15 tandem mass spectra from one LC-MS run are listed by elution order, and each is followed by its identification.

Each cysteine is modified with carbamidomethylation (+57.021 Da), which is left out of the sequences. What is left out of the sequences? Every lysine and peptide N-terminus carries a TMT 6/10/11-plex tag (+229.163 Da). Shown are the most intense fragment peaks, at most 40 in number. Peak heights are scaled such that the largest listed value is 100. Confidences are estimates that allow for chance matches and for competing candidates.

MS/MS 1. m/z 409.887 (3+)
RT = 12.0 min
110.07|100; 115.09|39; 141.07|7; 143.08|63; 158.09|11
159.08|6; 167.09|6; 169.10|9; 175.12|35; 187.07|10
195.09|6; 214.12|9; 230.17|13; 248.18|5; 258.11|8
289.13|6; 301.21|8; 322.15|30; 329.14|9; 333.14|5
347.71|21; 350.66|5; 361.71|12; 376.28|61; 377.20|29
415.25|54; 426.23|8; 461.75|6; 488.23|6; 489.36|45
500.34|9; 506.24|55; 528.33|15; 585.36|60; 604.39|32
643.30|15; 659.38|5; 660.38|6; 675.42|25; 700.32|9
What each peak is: 110.07 is immonium H, 158.09 is y1-NH3, 167.09 is GH-CO internal, 175.12 is y1, 195.09 is GH internal, 230.17 is tag ion, 289.13 is y2-NH3, 301.21 is b1, 322.15 is y5 2+, 350.66 is y6 2+, 361.71 is b5 2+, 377.20 is y3, 415.25 is b2, 426.23 is b6 2+, 461.75 is b7 2+, 488.23 is y4-H2O, 500.34 is a3, 506.24 is y4, 528.33 is b3, 585.36 is b4, 643.30 is y5, 700.32 is y6
ID: ANLGHEAMR (high)
Matched intensity: 58% | Backbone bonds with an ion: 8 of 8 | Observed mass: 1226.639 Da

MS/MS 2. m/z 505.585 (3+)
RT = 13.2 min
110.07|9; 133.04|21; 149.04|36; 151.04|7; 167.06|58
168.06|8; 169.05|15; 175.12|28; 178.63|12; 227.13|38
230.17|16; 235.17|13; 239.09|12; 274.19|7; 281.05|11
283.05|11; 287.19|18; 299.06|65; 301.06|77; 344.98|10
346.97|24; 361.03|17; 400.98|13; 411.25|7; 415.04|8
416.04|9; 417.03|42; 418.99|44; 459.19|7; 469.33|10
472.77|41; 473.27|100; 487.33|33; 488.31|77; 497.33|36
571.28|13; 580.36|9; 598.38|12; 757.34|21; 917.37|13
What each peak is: 110.07 is immonium H, 133.04 is immonium C(cam), 175.12 is y1, 230.17 is tag ion, 274.19 is y2, 287.19 is b1, 411.25 is y3, 459.19 is y7 2+, 469.33 is a3, 497.33 is b3, 571.28 is y4, 580.36 is b4-H2O, 598.38 is b4, 757.34 is y6, 917.37 is y7
ID: GPITCGECHVR (high)
Matched intensity: 23% | Backbone bonds with an ion: 8 of 10 | Protein's organism: Oceanidesulfovibrio marinus | Observed mass: 1513.733 Da

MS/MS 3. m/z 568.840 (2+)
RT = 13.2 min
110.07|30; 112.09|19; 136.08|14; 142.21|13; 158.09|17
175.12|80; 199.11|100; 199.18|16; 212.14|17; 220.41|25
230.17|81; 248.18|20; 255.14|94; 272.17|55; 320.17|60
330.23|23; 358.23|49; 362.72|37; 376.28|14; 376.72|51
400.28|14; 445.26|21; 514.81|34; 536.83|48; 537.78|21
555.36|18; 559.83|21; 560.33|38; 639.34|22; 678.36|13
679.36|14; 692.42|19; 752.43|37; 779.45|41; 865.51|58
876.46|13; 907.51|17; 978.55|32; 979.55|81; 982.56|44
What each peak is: 110.07 is immonium H, 112.09 is immonium R-NH3, 158.09 is y1-NH3, 175.12 is y1, 230.17 is tag ion, 255.14 is y2-NH3, 272.17 is y2, 320.17 is b4 2+, 330.23 is a1, 358.23 is b1, 376.72 is b5 2+, 445.26 is b2, 555.36 is y5, 559.83 is precursor-H2O 2+, 560.33 is precursor-NH3 2+, 639.34 is b4, 692.42 is y6, 752.43 is b5, 779.45 is y7, 865.51 is b6
ID: QSHGIIPR (high)
Matched intensity: 59% | Backbone bonds with an ion: 7 of 7 | Observed mass: 1135.665 Da

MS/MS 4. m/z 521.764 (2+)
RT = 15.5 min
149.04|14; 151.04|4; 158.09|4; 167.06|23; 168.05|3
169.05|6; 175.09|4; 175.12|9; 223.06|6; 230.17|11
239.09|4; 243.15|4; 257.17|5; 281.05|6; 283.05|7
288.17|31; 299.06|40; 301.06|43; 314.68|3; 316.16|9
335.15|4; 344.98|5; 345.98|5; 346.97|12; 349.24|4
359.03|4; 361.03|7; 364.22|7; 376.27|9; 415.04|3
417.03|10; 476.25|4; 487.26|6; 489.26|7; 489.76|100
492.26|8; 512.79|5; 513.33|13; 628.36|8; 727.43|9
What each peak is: 158.09 is y1-NH3, 175.12 is y1, 230.17 is tag ion, 349.24 is a1, 487.26 is y5-CH4SO, 489.76 is precursor-CH4SO 2+, 492.26 is b2
ID: FDTGM[+15.9949]AR (fairly high)
Matched intensity: 30% | Backbone bonds with an ion: 2 of 6 | Protein's organism: Oceanidesulfovibrio marinus | Observed mass: 1041.513 Da

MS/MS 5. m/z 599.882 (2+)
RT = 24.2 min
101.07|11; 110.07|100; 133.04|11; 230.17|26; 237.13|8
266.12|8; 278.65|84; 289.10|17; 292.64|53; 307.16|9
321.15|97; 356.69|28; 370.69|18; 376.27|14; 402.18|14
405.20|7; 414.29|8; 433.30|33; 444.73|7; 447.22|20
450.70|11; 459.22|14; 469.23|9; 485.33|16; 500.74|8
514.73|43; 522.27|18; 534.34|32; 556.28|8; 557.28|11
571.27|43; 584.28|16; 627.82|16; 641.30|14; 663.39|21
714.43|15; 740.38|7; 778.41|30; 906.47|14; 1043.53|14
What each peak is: 230.17 is tag ion, 376.27 is y1, 414.29 is b2, 485.33 is b3, 714.43 is y5
ID: LAAPPGSK (fairly high)
Matched intensity: 9% | Backbone bonds with an ion: 3 of 7 | Protein's organism: Oceanidesulfovibrio marinus | Observed mass: 1197.749 Da
Probable second peptide in the scan: GCHGVCQLLVHQDETGK, charge 4, m/z 599.81; its peaks: 433.30 is y2, 447.22 is b2, 534.34 is y3, 584.28 is b3, 641.30 is b4, 663.39 is y4, 740.38 is b5, 778.41 is y5, 906.47 is y6, 1043.53 is y7

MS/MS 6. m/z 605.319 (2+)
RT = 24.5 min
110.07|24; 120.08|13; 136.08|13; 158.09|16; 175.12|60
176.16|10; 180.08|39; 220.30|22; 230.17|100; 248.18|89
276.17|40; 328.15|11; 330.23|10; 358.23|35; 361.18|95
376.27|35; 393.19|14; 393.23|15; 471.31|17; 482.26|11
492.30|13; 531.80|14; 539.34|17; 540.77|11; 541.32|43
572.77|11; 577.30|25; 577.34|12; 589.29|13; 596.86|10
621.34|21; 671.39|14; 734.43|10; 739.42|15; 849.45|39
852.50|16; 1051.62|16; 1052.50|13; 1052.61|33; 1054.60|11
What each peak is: 136.08 is immonium Y, 158.09 is y1-NH3, 175.12 is y1, 230.17 is tag ion, 361.18 is y3, 393.23 is b1, 492.30 is b2, 589.29 is y5, 621.34 is b3, 734.43 is b4, 849.45 is b5
ID: YVELDGER (high)
Matched intensity: 39% | Backbone bonds with an ion: 6 of 7 | Protein's organism: Oceanidesulfovibrio marinus | Observed mass: 1208.623 Da

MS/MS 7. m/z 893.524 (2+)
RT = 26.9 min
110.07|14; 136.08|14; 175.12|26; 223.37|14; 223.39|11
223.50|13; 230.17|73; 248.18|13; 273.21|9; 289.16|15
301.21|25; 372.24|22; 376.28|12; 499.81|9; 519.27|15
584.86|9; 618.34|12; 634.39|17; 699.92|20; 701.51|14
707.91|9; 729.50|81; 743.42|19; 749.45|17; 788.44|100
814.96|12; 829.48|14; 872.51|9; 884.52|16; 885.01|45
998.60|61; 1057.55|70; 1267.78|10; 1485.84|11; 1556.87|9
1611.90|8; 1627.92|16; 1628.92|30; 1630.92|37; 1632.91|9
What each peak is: 175.12 is y1, 230.17 is tag ion, 273.21 is a1, 289.16 is y3, 301.21 is b1, 372.24 is b2, 519.27 is y5, 584.86 is b8 2+, 618.34 is y6, 634.39 is b9 2+, 699.92 is b10 2+, 701.51 is a3, 707.91 is y12 2+, 729.50 is b3, 743.42 is y13 2+, 749.45 is b11 2+, 788.44 is y8, 884.52 is precursor-H2O 2+, 885.01 is precursor-NH3 2+, 998.60 is b6, 1057.55 is y11, 1267.78 is b9, 1485.84 is y13
ID: AAKPGDAVVMVGGR (high)
Matched intensity: 74% | Backbone bonds with an ion: 9 of 13 | Protein's organism: Oceanidesulfovibrio marinus | Observed mass: 1785.033 Da

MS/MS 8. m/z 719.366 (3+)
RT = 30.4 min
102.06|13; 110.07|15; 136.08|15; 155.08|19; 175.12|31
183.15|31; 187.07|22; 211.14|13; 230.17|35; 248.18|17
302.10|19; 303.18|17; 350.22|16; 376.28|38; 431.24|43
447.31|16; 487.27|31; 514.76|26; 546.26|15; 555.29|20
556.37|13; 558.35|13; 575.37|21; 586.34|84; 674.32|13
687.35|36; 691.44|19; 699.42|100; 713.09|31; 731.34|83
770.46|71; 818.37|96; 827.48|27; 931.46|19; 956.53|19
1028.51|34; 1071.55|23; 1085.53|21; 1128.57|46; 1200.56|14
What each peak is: 102.06 is immonium E, 155.08 is GP internal, 175.12 is y1, 183.15 is PL-CO internal, 187.07 is GE internal, 211.14 is PL internal, 230.17 is tag ion, 302.10 is GED internal, 303.18 is y3, 431.24 is y4, 487.27 is b3, 514.76 is y10 2+, 546.26 is y5, 558.35 is a4, 586.34 is b4, 674.32 is y6, 699.42 is b5, 731.34 is y7, 770.46 is b6, 818.37 is y8, 827.48 is b7, 931.46 is y9, 956.53 is b8, 1028.51 is y10, 1071.55 is b9, 1085.53 is y11, 1128.57 is b10, 1200.56 is y12
ID: AGEVLAGEDGPLSGQDQGAR (high)
Matched intensity: 79% | Backbone bonds with an ion: 16 of 19 | Observed mass: 2155.076 Da

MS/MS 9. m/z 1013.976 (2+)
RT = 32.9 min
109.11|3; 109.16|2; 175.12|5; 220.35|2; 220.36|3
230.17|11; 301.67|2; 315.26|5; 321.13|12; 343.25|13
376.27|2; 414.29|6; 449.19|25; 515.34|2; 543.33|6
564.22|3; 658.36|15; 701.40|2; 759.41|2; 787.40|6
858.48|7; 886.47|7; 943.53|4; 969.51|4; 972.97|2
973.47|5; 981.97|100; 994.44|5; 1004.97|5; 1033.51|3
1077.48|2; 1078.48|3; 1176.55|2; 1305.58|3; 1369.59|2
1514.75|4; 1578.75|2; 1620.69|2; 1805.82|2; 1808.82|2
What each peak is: 175.12 is y1, 230.17 is tag ion, 315.26 is a1, 343.25 is b1, 414.29 is b2, 449.19 is y3, 515.34 is a3, 543.33 is b3, 564.22 is y4, 658.36 is b4, 759.41 is a5, 787.40 is b5, 858.48 is a6, 886.47 is b6, 969.51 is b7-CH4SO, 981.97 is precursor-CH4SO 2+, 994.44 is y8, 1004.97 is precursor-H2O 2+, 1033.51 is b7, 1077.48 is y9-CH4SO, 1078.48 is y9-CH4SO 13C, 1176.55 is y10-CH4SO, 1305.58 is y11-CH4SO, 1369.59 is y11, 1514.75 is b12-CH4SO, 1578.75 is b12, 1620.69 is y14-CH4SO
ID: LAEDEVM[+15.9949]GPYLDNCR (high)
Matched intensity: 85% | Backbone bonds with an ion: 10 of 14 | Observed mass: 2025.937 Da

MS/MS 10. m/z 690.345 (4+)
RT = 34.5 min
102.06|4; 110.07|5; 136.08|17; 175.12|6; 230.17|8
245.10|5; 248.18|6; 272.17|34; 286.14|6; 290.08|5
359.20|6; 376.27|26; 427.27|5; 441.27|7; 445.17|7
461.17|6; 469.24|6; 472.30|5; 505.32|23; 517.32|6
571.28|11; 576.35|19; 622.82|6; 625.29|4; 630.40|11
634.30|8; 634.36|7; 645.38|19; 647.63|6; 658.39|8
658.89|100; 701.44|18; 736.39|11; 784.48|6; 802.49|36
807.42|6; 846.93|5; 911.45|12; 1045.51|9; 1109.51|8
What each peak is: 102.06 is immonium E, 110.07 is immonium H, 175.12 is y1, 230.17 is tag ion, 272.17 is y2, 286.14 is y5 2+, 359.20 is y3, 469.24 is y9 2+, 472.30 is b2, 571.28 is y5, 625.29 is y6-NH3, 846.93 is b12 2+, 911.45 is b13 2+
ID: ELPQEQPIHFEDEPPTAPDSPR (fairly high)
Matched intensity: 23% | Backbone bonds with an ion: 7 of 21 | Protein's organism: Oceanidesulfovibrio marinus | Observed mass: 2757.351 Da

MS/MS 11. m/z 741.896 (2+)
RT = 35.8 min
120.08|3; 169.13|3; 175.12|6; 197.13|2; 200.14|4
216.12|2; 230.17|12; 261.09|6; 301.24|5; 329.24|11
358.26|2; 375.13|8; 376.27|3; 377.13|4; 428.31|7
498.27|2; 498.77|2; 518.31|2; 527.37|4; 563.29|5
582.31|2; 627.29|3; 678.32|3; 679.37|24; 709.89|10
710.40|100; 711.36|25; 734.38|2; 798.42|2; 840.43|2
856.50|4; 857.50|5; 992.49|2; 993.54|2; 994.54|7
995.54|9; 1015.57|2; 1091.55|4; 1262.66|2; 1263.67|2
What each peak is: 120.08 is immonium F, 175.12 is y1, 230.17 is tag ion, 301.24 is a1, 329.24 is b1, 428.31 is b2, 527.37 is b3, 563.29 is y5-CH4SO, 627.29 is y5, 678.32 is y6-CH4SO, 709.89 is precursor-CH4SO 2+, 856.50 is b6
ID: VVVVDDSAFM[+15.9949]R (fairly high)
Matched intensity: 24% | Backbone bonds with an ion: 5 of 10 | Protein's organism: Oceanidesulfovibrio marinus | Observed mass: 1481.777 Da

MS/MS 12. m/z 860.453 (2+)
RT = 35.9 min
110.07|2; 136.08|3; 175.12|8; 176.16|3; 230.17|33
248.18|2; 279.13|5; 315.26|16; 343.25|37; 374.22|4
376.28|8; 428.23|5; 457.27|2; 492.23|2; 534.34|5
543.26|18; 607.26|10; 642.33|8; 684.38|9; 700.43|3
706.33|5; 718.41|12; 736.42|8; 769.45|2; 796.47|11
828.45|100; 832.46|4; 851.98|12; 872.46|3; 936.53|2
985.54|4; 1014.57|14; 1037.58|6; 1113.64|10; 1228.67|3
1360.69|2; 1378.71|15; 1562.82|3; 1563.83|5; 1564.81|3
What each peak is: 136.08 is immonium Y, 175.12 is y1, 230.17 is tag ion, 428.23 is b2-CH4SO, 492.23 is b2, 543.26 is b3-CH4SO, 607.26 is b3, 642.33 is b4-CH4SO, 706.33 is b4, 828.45 is precursor-CH4SO 2+, 1014.57 is y10, 1113.64 is y11, 1228.67 is y12
ID: M[+15.9949]DDVPPVYAGALAR (fairly high)
Matched intensity: 54% | Backbone bonds with an ion: 4 of 13 | Protein's organism: Oceanidesulfovibrio marinus | Observed mass: 1718.891 Da

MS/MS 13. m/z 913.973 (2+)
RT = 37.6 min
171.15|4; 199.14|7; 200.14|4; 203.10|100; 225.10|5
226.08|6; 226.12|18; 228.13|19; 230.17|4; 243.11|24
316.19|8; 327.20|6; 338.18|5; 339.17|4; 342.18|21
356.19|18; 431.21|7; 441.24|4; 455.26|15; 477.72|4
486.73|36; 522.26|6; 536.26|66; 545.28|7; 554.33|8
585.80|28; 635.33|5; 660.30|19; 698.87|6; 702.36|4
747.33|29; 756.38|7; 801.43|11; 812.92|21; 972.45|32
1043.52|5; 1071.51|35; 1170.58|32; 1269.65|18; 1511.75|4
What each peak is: 171.15 is VV-CO internal, 199.14 is VV internal, 200.14 is QV-CO internal, 203.10 is y2, 226.12 is PQ internal, 228.13 is QV internal, 230.17 is tag ion, 243.11 is QN internal, 316.19 is y3, 327.20 is QVV internal, 342.18 is VQN internal, 356.19 is QNL internal, 441.24 is VVQN internal, 455.26 is VQNL internal, 545.28 is b3, 660.30 is b4, 747.33 is b5, 972.45 is b7, 1043.52 is a8, 1071.51 is b8, 1170.58 is b9, 1269.65 is b10, 1511.75 is b12
ID: AEDDSPQVVVQNLPS (high)
Matched intensity: 65% | Backbone bonds with an ion: 9 of 14 | Protein's organism: Oceanidesulfovibrio marinus | Observed mass: 1825.931 Da

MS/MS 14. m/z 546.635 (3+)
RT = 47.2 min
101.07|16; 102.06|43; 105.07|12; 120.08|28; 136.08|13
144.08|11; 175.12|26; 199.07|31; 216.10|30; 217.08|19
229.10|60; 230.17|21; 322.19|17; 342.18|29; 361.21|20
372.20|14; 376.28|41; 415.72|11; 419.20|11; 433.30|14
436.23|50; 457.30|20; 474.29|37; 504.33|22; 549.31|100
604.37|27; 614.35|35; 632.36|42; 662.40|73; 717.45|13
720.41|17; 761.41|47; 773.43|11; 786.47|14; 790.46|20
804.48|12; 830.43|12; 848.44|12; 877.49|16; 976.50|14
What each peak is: 101.07 is immonium Q, 102.06 is immonium E, 120.08 is immonium F, 175.12 is y1, 199.07 is SE-H2O internal, 216.10 is SQ internal, 217.08 is SE internal, 230.17 is tag ion, 322.19 is y2, 361.21 is b1, 419.20 is y3-NH3, 436.23 is y3, 474.29 is b2, 549.31 is y4, 604.37 is a4, 614.35 is b4-H2O, 632.36 is b4, 662.40 is y5, 761.41 is b5, 773.43 is y6-NH3, 790.46 is y6, 830.43 is b6-H2O, 848.44 is b6, 877.49 is y7, 976.50 is b7
ID: MLASESQLLNFR (high)
Matched intensity: 71% | Backbone bonds with an ion: 10 of 11 | Protein's organism: Oceanidesulfovibrio marinus | Observed mass: 1636.883 Da

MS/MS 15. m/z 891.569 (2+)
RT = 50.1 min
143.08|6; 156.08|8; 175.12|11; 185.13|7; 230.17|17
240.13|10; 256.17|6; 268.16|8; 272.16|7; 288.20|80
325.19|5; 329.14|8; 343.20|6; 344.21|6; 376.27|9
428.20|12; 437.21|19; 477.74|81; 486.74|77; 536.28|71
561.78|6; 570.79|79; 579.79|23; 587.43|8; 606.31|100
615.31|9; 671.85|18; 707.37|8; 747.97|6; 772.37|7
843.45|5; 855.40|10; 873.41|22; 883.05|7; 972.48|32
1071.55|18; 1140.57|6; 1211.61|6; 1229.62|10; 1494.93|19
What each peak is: 175.12 is y1, 230.17 is tag ion, 288.20 is y2, 587.43 is b1, 747.97 is b10 2+, 883.05 is precursor-NH3 2+, 1494.93 is b10
ID: KGPLEGIILDLR (fairly high)
Matched intensity: 17% | Backbone bonds with an ion: 3 of 11 | Observed mass: 1781.123 Da

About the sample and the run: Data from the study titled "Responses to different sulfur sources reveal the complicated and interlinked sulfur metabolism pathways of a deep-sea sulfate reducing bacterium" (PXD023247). Sample organism: Oceanidesulfovibrio marinus. Conditions of this sample: run type: fraction series; strain: CS1; material: cells. Digestion enzyme: trypsin. Instrument: Q Exactive Plus (fragmentation by HCD).